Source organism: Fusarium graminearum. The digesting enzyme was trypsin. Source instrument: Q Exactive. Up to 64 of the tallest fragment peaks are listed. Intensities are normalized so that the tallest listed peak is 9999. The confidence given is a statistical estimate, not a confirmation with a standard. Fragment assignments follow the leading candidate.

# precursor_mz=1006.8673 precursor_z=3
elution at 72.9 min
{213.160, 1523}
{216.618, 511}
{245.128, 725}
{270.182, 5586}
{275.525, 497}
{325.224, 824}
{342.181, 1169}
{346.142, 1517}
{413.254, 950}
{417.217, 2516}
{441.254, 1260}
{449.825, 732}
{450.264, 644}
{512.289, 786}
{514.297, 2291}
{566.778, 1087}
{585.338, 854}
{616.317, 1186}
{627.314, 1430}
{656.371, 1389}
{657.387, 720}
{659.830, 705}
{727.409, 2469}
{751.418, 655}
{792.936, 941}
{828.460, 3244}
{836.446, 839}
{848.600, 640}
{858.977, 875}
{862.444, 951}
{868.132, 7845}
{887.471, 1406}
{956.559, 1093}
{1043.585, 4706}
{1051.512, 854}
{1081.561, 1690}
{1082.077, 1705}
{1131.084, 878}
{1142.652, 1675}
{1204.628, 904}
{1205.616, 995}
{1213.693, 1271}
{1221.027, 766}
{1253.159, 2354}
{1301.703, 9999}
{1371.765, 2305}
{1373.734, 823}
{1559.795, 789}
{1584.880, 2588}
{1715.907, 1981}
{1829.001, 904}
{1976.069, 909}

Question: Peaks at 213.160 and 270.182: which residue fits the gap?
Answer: A gap of 57.022 fits glycine (G), residue mass 57.021.

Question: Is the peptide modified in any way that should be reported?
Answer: Yes, as follows: oxidation on M4.

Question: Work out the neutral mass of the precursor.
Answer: Evaluating 3 × (m/z − 1.00728) gives 3017.580 Da.

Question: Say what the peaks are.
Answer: y(4) (514.297) | y(5) +A (585.338) | y(6) +A (656.371) | y(7) +A (727.409) | y(8) +T (828.460) | y(9) +K (956.559) | y(10) +S (1043.585) | y(11) +V (1142.652) | y(12) +A (1213.693) | y(14) +SA (1371.765) | y(17) +GGV (1584.880) | y(17)++ (792.936) | y(18) +M (1715.907) | y(19) +L (1829.001) | y(20) +F (1976.069) | y(22)++ +AD (1081.561) | y(23)++ +V (1131.084) | y(24)++ +F (1204.628) | y(26)++ +PP (1301.703) | b(2) +VL (213.160) | b(3) +G (270.182) | b(4) +M[+15.9949] (417.217) | b(26)++ (1253.159) | internal PF (245.128) | internal PPF (342.181) | internal PPFVA (512.289) | internal PPFVAD (627.314)

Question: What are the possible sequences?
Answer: VLGM[+15.9949]PPFVADFLMGGVSAAVSKTAAAPIER
Estimated probability: 0.99
Lower-ranked matches: nothing close

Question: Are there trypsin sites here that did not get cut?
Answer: 1 missed, following K22.

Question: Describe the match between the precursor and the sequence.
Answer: Referenced to the computed m/z of 1006.8646, the error is +2.7 ppm.